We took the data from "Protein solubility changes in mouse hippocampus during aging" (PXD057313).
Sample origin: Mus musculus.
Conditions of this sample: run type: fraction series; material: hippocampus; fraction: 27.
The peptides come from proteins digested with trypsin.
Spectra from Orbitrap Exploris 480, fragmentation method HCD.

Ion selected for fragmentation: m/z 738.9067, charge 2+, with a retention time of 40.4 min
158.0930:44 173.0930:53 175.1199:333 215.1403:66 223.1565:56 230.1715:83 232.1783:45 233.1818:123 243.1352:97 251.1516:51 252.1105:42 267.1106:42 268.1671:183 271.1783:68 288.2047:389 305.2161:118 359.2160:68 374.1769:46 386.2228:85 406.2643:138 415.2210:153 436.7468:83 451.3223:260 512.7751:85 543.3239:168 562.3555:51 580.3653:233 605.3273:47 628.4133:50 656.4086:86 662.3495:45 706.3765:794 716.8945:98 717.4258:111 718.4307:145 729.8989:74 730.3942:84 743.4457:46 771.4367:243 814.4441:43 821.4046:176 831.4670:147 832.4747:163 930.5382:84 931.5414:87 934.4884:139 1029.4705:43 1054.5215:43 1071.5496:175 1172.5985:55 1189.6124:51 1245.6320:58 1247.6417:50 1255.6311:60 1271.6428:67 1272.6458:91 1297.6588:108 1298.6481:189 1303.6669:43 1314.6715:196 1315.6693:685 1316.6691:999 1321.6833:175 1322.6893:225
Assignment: [+304.2071]-THIDTSTELR 0.99
Mods: a TMTpro tag on the N-terminus
Molecular formula: C56[13C]7H106N16[15N]2O22
Calculated mass: 1475.7905 Da
Error: +5.7 ppm
Backbone bonds with an ion: 7 of 9
Protein match: Liprin-alpha-2 (Ppfia2, Q8BSS9)
Protein positions: 547-556
Observed mass: 1475.799 Da
Fragment assignments: 158.0930 y1-17, 175.1199 y1, 271.1783 y2-17, 288.2047 y2, 305.2161 tag ion, 406.2643 b1, 436.7468 b5^2, 543.3239 b2, 605.3273 y5, 628.4133 a3, 656.4086 b3, 706.3765 y6, 729.8989 prec-18^2, 730.3942 prec-17^2, 743.4457 a4, 771.4367 b4, 821.4046 y7, 934.4884 y8, 1054.5215 y9-17, 1071.5496 y9, 1189.6124 b8